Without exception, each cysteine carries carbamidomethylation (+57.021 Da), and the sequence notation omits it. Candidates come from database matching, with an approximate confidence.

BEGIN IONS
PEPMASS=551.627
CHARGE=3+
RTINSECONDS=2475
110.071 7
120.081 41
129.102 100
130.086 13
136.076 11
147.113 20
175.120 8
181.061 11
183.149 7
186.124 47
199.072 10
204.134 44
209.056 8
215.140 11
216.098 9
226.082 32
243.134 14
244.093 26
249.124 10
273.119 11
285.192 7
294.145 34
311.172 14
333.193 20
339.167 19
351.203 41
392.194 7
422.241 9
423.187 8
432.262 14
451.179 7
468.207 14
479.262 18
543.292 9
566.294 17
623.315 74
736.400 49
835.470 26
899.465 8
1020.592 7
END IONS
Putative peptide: ENLEFGKVLGSGAFGK (0.99)
Modified residues: none | Calculated mass: 1651.8570 Da | Intensity explained: 82% | Backbone bonds with an ion: 11 of 15 | Measured neutral mass: 1651.859 Da
Fragment ions: y1 147.113, y2 204.134, y3 351.203, y4 422.241, y5 479.262, y6 566.294, y7 623.315, y8 736.400, y9 835.470, y11 1020.592, b2 244.093, y1-H2O 129.102, y1-NH3 130.086, y2-H2O 186.124, y3-H2O 333.193, b2-H2O 226.082, b3-H2O 339.167, b4-H2O 468.207, b8-H2O 899.465, a2 216.098, int(LE-CO) 215.140, int(LE) 243.134, int(GSGA) 273.119, int(GKV) 285.192, int(FGKV) 432.262, immonium F 120.081

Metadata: The sample: run type: standard. Fragmentation type: HCD. The sample consists of synthetic peptides.